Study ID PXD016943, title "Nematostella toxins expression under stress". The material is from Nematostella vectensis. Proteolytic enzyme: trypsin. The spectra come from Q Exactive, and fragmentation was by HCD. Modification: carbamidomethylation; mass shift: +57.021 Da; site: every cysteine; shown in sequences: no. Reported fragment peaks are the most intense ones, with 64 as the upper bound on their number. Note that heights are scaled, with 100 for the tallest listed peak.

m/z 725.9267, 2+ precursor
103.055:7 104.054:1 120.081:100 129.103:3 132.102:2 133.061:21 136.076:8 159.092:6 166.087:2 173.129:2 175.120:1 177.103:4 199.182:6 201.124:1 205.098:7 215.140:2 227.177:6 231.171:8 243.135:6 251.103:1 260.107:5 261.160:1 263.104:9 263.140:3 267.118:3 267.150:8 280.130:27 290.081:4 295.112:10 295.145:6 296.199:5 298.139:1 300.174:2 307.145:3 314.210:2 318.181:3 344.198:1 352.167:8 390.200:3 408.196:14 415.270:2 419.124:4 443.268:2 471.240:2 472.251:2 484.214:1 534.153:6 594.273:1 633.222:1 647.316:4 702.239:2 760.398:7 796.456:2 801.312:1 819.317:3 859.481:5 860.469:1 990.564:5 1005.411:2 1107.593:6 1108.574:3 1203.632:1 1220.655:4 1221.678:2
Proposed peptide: ILSFPPPPSNGLVL, 85%
Elemental formula: C70H111N15O18
Theoretical neutral mass: 1449.8232 Da
Error: +10.8 ppm
Bonds covered: 7 of 13
Explained peaks: {"immonium F": 120.081, "y2": 231.171, "b2": 227.177, "a2": 199.182, "b11": 1107.593, "b3-H2O": 296.199, "y10": 990.564, "b12": 1220.655, "b4-H2O": 443.268, "b3": 314.210, "y8": 796.456, "y1": 132.102, "b12-NH3": 1203.632}